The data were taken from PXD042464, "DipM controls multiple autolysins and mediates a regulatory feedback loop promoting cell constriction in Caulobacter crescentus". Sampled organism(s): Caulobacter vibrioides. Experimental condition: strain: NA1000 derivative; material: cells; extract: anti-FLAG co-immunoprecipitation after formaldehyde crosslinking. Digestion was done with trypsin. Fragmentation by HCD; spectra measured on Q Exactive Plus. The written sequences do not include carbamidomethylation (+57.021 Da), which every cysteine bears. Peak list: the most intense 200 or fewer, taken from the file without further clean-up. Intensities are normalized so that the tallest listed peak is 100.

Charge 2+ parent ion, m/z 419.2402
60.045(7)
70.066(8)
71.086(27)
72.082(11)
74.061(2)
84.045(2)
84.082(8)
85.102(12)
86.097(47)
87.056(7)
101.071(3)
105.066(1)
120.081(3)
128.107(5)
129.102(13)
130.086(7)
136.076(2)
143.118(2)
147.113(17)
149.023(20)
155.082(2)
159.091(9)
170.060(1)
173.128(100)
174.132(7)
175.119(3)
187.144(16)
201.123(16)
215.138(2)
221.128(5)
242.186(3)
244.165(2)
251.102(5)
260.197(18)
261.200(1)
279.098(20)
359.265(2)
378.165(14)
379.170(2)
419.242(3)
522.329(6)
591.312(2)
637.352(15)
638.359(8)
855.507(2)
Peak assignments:
  147.113 y1 +K
  260.197 y2 +L
  359.265 y3 +V
  522.329 y4 +Y
  637.352 y5 +D
  201.123 b2 +SI
  129.102 y1-H2O
  130.086 y1-NH3
  242.186 y2-H2O
  60.045 a1
  173.128 a2
  419.242 prec(2+)
  251.102 int. DY-CO
  279.098 int. DY
  378.165 int. DYV
  72.082 imm. V
  84.082 imm. K-NH3
  86.097 imm. L/I
  136.076 imm. Y
  174.132 a2 13C
  261.200 y2 13C
  379.170 int. DYV 13C
  638.359 y5 13C
Peptide call: SIDYVLK
ID confidence: 99%
Mods: none
Elemental formula: C39H64N8O12
Calculated mass: 836.4644 Da
Precursor error: +1.8 ppm
Matched intensity: 71%
Backbone bonds with an ion: 5 of 6
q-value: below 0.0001
Taxon: Caulobacter vibrioides
Neutral mass: 836.466 Da
Residues the ladder does not order: S1-I2